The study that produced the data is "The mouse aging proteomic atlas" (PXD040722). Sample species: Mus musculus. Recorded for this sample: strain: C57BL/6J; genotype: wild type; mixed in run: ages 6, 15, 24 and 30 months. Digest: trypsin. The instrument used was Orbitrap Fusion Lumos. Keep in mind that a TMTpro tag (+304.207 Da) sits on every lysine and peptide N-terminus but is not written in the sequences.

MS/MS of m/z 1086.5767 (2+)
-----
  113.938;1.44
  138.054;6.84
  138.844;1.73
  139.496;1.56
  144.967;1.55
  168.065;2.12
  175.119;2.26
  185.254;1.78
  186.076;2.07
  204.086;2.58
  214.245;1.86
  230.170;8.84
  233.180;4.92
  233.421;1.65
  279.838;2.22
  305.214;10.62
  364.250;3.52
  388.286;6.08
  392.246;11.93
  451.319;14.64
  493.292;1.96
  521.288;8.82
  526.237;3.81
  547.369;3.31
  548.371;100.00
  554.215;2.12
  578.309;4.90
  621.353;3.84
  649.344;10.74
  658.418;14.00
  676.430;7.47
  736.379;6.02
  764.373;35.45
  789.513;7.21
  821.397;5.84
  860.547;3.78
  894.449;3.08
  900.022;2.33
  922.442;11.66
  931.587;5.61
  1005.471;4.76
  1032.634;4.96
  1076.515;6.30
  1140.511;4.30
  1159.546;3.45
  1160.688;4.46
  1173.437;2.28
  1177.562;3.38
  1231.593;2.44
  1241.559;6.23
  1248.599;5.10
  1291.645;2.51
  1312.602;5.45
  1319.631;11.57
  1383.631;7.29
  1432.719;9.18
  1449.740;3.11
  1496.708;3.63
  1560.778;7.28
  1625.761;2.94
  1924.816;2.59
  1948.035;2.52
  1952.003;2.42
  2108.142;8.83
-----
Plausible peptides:
1) SEGAN[Deamidated]GTM[Oxidation]ATAAIQPK (99%)
Formula: C79[13C]14H156N20[15N]4O32S
Calculated mass: 2171.1389 Da
Precursor error: -0.0 ppm
Protein: SH3 domain-containing kinase-binding protein 1 (Sh3kbp1, Q8R550)
Order not shown by the fragments: M8-A9
What each peak is: 451.319 y1, 548.371 y2, 676.430 y3, 789.513 y4, 860.547 y5, 931.587 y6, 1032.634 y7, 392.246 b1, 521.288 b2, 578.309 b3, 649.344 b4, 764.373 b5, 821.397 b6, 922.442 b7, 1140.511 b9, 1241.559 b10, 1312.602 b11, 1383.631 b12, 1496.708 b13, 658.418 y3-H2O, 1076.515 b9-CH4SO, 1177.562 b10-CH4SO, 1248.599 b11-CH4SO, 1319.631 b12-CH4SO, 1432.719 b13-CH4SO, 1560.778 b14-CH4SO, 364.250 a1, 493.292 a2, 621.353 a4, 736.379 a5, 894.449 a7, 305.214 whole tag